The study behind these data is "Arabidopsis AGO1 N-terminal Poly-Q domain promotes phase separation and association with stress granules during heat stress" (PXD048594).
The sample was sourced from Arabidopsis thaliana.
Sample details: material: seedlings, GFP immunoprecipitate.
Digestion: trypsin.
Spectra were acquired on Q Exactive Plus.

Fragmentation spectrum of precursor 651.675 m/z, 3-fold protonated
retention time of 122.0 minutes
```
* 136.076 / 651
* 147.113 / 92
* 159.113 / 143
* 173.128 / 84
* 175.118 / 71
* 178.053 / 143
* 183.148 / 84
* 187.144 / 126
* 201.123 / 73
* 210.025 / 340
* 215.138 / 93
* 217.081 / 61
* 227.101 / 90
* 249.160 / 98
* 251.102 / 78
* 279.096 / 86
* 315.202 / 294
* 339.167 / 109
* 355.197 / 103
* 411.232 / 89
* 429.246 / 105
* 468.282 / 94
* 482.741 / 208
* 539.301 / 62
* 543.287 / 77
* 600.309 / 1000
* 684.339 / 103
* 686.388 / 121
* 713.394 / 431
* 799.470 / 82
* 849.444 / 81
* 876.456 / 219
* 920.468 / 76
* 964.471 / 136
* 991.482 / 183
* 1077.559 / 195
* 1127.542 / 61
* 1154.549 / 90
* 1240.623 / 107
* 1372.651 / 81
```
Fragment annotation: y1 (147.113), y3 (315.202), y4 (429.246), y5 (543.287), y6 (600.309), y7 (713.394), y8 (876.456), y9 (991.482), y10 (1154.549), y12 (1372.651), y16^2 (920.468), b4 (468.282), b7 (799.470), b9 (1077.559), b10 (1240.623), y2-NH3 (201.123), y4-H2O (411.232), a2 (183.148), internal PE (227.101), internal YD-CO (251.102), internal YD (279.096), internal PEK (355.197), internal PEKLAF (686.388), Imm-Y (136.076)
Suggested sequence: IPEKLAFYDYIGNNPAK
Confidence: 99%
Mods: none
Calculated monoisotopic mass: 1952.0044 Da
Intensity explained: 70%
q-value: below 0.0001
Protein: Photosystem II CP47 reaction center protein (psbB, P56777)
Species: Arabidopsis thaliana